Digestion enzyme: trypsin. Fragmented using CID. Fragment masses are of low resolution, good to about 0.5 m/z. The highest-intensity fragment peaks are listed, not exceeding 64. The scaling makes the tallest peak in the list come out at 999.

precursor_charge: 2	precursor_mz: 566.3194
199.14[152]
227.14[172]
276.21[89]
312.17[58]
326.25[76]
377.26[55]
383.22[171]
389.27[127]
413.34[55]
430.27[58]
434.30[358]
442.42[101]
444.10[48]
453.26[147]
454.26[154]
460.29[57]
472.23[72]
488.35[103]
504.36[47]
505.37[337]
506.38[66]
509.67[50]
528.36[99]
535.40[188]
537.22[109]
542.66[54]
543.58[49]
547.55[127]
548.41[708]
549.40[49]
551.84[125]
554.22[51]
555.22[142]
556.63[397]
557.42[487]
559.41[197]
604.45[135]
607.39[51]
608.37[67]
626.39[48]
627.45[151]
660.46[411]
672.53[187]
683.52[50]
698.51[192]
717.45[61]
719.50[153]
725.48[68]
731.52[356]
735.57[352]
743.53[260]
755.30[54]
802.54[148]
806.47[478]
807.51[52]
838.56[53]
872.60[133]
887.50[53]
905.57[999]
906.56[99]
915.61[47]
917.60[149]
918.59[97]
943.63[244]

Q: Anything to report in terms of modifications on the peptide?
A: None to report.

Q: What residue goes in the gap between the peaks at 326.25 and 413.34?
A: Gap: 87.09 | Match: serine (S) | Residue mass: 87.03

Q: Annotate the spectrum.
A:
- y2 +TR, 276.21
- y3 +T, 377.26
- y4 +G, 434.30
- y5 +A, 505.37
- y6 +V, 604.45
- y7 +D, 719.50
- y8 +S, 806.47
- y9 +V, 905.57
- y9++, 453.26
- b2 +LI, 227.14
- b3 +V, 326.25
- b4 +S, 413.34
- b5 +D, 528.36
- b6 +V, 627.45
- b7 +A, 698.51
- y5-NH3, 488.35
- y9-H2O, 887.50
- b9-H2O, 838.56
- precursor-H2O++, 557.42
- y5 M+1, 506.38
- y8 M+1, 807.51
- y9 M+1, 906.56

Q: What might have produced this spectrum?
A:
  LIVSDVAGTTR (high)

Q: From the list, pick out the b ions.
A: b2, b3, b4, b5, b6 and b7.

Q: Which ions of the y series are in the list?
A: y2, y3, y4, y5, y6, y7, y8 and y9.

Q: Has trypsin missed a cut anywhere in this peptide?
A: Missed cleavages: none.